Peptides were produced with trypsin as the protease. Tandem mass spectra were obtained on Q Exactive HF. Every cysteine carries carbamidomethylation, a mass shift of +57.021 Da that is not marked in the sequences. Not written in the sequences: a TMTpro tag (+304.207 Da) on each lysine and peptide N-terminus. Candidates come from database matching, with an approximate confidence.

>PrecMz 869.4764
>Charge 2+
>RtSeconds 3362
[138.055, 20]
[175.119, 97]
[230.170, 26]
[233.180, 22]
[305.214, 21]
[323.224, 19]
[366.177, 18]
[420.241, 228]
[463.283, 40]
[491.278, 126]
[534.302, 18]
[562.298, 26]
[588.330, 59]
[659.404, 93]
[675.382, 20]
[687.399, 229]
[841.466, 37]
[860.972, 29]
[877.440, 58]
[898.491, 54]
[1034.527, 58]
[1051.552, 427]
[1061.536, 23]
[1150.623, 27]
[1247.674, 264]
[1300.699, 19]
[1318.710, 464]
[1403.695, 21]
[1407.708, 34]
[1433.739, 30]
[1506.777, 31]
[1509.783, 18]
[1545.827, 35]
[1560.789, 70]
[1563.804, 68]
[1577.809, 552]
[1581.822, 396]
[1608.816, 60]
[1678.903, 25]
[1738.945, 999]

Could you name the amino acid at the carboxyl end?
Residue: arginine (R).

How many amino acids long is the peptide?
Length: 15 residues.

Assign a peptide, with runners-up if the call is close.
DAPVPGGPGPVLSDR
How sure: confident, 99%

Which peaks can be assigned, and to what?
  175.119 y1
  1051.552 y11
  1150.623 y12
  1247.674 y13
  1318.710 y14
  420.241 b1
  491.278 b2
  588.330 b3
  687.399 b4
  841.466 b6
  898.491 b7
  1034.527 y11-NH3
  1300.699 y14-H2O
  1545.827 b14-H2O
  463.283 a2
  659.404 a4
  366.177 internal-PGGPG
  305.214 tag ion

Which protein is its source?
DENN domain containing 4B (Dennd4b, F1LTT7), residues 1237 to 1251; number of other genes with the same peptide: 1.

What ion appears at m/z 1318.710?
The peak at m/z 1318.710 is the ion y14, which here means the last 14 residues (APVPGGPGPVLSDR), charge 1+.

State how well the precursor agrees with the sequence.
m/z (calc) = 869.4764; error = 0.0 ppm.